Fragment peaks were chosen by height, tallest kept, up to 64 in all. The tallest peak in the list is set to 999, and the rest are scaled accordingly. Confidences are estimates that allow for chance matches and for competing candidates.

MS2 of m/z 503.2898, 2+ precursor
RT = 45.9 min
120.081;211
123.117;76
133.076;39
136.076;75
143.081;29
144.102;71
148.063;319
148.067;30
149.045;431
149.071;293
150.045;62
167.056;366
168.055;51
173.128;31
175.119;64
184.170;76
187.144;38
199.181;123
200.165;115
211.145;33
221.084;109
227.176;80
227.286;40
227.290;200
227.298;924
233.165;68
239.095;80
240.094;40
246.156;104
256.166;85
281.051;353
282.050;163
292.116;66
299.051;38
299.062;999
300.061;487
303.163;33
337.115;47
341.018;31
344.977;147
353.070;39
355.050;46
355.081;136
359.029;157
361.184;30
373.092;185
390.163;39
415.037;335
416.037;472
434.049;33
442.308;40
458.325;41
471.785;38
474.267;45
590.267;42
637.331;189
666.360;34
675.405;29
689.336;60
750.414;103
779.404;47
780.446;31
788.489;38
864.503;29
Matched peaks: 175.119 [y1]; 246.156 [y2]; 361.184 [y3]; 474.267 [y4]; 637.331 [y5]; 750.414 [y6]; 143.081 [b2]; 256.166 [b3]; 136.076 [imm Y]
Sequences that fit:
  AALLYLDAR (0.90)
Bond coverage: 7 of 8 | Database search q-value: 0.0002 | Source protein: Atrial natriuretic peptide receptor 2 (NPR2, P20594) | Protein positions: 166-174 | Protein's organism: Homo sapiens | Precursor neutral mass: 1004.565 Da

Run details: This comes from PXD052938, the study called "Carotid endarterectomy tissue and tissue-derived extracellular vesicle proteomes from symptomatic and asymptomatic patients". Sample: Homo sapiens. The digesting enzyme was trypsin. Mass spectrometer: Orbitrap Exploris 480. Fragmentation method: HCD.